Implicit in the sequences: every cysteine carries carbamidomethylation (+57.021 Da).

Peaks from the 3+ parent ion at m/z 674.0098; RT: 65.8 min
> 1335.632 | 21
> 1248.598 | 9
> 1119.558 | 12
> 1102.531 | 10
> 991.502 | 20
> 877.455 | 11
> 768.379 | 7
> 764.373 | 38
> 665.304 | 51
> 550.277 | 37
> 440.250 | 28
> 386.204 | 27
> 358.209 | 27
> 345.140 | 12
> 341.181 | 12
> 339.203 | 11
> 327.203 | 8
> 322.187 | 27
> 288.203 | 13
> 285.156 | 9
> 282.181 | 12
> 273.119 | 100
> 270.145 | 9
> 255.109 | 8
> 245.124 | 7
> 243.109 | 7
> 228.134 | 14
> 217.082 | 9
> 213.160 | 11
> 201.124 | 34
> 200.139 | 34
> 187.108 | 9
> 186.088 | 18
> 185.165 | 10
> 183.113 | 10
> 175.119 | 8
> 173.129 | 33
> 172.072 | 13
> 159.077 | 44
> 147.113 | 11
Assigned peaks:
  147.113 y1
  159.077 b2
  172.072 internal-GN
  173.129 internal-SL-CO
  183.113 internal-SL-H2O
  185.165 internal-LV-CO
  187.108 internal-VS
  200.139 internal-NL-CO
  201.124 internal-SL
  213.160 internal-LV
  217.082 internal-SE
  228.134 internal-NL
  243.109 internal-QN
  245.124 a3
  255.109 b3-H2O
  273.119 b3
  285.156 internal-GNL
  327.203 internal-NLV
  345.140 internal-SEQ
  358.209 a4
  386.204 b4
  550.277 y4
  665.304 y5
  764.373 y6
  768.379 y13++
  877.455 y7
  991.502 y8
  1102.531 y9-NH3
  1119.558 y9
  1248.598 y10
  1335.632 y11
Putative peptide: TGNLVSLSEQNLVDCSRK
P(correct): 99%
Modifications: only the fixed ones | Molecular formula: C82H142N26O31S | Calculated monoisotopic mass: 2019.0055 Da | Bond coverage: 13 of 17 | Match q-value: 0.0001 | Precursor neutral mass: 2019.008 Da | Residues the ladder does not order: T1-G2, S6-L7, C15-R17

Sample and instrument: Enzyme: trypsin. Source instrument: Q Exactive.